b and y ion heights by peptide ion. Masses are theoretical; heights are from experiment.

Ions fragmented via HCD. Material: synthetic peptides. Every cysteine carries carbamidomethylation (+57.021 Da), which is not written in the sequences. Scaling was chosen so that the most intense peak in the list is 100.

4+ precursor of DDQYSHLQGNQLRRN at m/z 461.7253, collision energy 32
(133.061, 29) = y1, (231.061, 29) = b2, (289.162, 3) = y2, (329.181, 18) = y8+++, (359.120, 6) = b3, (400.728, 6) = y6++
(412.562, 59) = y10+++, (429.239, 29) = y7++, (441.573, 85) = y11+++, (493.268, 76) = y8++, (495.927, 29) = y12+++, (549.810, 100) = y9++
(576.956, 3) = y14+++, (618.339, 26) = y10++, (661.855, 35) = y11++, (743.387, 9) = y12++, (856.417, 32) = b14++

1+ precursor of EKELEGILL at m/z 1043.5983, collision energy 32
(258.145, 50) = b2, (387.187, 55) = b3, (500.271, 40) = b4, (629.314, 52) = b5, (686.336, 58) = b6, (799.420, 100) = b7
(912.504, 72) = b8

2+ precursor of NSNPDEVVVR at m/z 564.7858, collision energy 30
(175.119, 6) = y1, (202.082, 31) = b2, (274.187, 4) = y2, (316.125, 9) = b3, (373.256, 8) = y3, (407.227, 26) = y7++
(464.248, 6) = y8++, (472.324, 7) = y4, (601.367, 14) = y5, (716.394, 10) = y6, (813.446, 100) = y7, (927.489, 18) = y8
(1014.521, 1) = y9

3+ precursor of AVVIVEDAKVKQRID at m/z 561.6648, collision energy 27
(134.045, 1) = y1, (171.113, 28) = b2, (270.181, 19) = b3, (383.265, 4) = b4, (479.296, 4) = y8++, (531.289, 1) = y4
(536.809, 5) = y9++, (601.330, 19) = y10++, (650.865, 82) = y11++, (659.383, 2) = y5, (707.407, 77) = y12++, (756.941, 100) = y13++
(758.452, 2) = y6, (806.475, 1) = y14++

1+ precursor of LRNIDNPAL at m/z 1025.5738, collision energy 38
(270.192, 10) = b2, (300.192, 10) = y3, (384.235, 12) = b3, (612.346, 100) = b5, (726.389, 17) = b6, (912.490, 40) = y8

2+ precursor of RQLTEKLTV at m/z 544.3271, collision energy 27
(118.086, 2) = y1, (219.134, 55) = y2, (285.167, 3) = b2, (332.218, 8) = y3, (378.722, 4) = b6++, (398.251, 9) = b3
(435.264, 91) = b7++, (460.313, 5) = y4, (485.788, 100) = b8++, (499.299, 11) = b4, (589.356, 1) = y5, (628.341, 39) = b5
(756.436, 62) = b6, (869.520, 52) = b7, (931.546, 2) = y8, (970.568, 1) = b8

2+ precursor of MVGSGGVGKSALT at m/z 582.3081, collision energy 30
(120.066, 38) = y1, (231.116, 68) = b2, (233.150, 17) = y2, (288.138, 18) = b3, (375.170, 5) = b4, (466.237, 3) = b11++
(467.254, 2) = y11++, (489.213, 8) = b6, (519.314, 5) = y5, (522.779, 3) = b12++, (576.335, 38) = y6, (588.281, 6) = b7
(675.404, 7) = y7, (732.425, 15) = y8, (773.397, 5) = b9, (789.446, 27) = y9, (860.429, 5) = b10, (876.479, 13) = y10
(931.467, 28) = b11, (933.500, 100) = y11, (1044.551, 6) = b12

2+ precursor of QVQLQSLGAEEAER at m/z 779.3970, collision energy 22
(175.119, 6) = y1, (228.134, 22) = b2, (304.162, 6) = y2, (356.193, 31) = b3, (375.199, 8) = y3, (469.277, 19) = b4
(504.241, 11) = y4, (545.262, 6) = y10++, (597.336, 17) = b5, (601.804, 6) = y11++, (633.284, 17) = y5, (665.833, 31) = y12++
(684.367, 8) = b6, (704.321, 17) = y6, (715.368, 6) = y13++, (761.342, 100) = y7, (797.452, 14) = b7, (854.473, 3) = b8
(874.427, 31) = y8, (925.510, 6) = b9, (961.458, 92) = y9, (1089.517, 58) = y10, (1202.601, 39) = y11, (1330.660, 39) = y12

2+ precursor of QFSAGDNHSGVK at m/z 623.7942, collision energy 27
(147.113, 17) = y1, (246.181, 4) = y2, (276.134, 33) = b2, (303.203, 9) = y3, (363.166, 10) = b3, (390.235, 20) = y4
(407.196, 11) = y8++, (434.203, 4) = b4, (442.715, 17) = y9++, (486.231, 31) = y10++, (527.294, 7) = y5, (550.741, 6) = b11++
(559.765, 16) = y11++, (641.337, 22) = y6, (756.363, 10) = y7, (813.385, 56) = y8, (884.422, 29) = y9, (971.454, 100) = y10
(1100.476, 3) = b11, (1118.522, 6) = y11